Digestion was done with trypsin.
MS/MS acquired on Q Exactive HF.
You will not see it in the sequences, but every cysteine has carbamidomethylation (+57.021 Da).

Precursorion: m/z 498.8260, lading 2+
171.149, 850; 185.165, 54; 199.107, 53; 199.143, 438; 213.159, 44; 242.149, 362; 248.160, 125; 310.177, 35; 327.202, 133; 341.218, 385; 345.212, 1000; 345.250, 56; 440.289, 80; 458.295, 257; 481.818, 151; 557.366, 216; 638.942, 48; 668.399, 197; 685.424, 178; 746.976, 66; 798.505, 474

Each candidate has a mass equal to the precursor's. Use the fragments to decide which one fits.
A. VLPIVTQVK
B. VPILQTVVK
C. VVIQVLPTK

Answer: C, VVIQVLPTK. A count of matched b and y ions gives 1 for A, 1 for B and 8 for C.

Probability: 0.99
Ions assigned: y2 at 248.160; y3 at 345.212; y4 at 458.295; y5 at 557.366; y6 at 685.424; y7 at 798.505; b2 at 199.143; b4 at 440.289; y3-H2O at 327.202; y6-NH3 at 668.399; a2 at 171.149; internal-VI-CO at 185.165; internal-PT at 199.107; internal-VI at 213.159; internal-IQ at 242.149; internal-VIQ at 341.218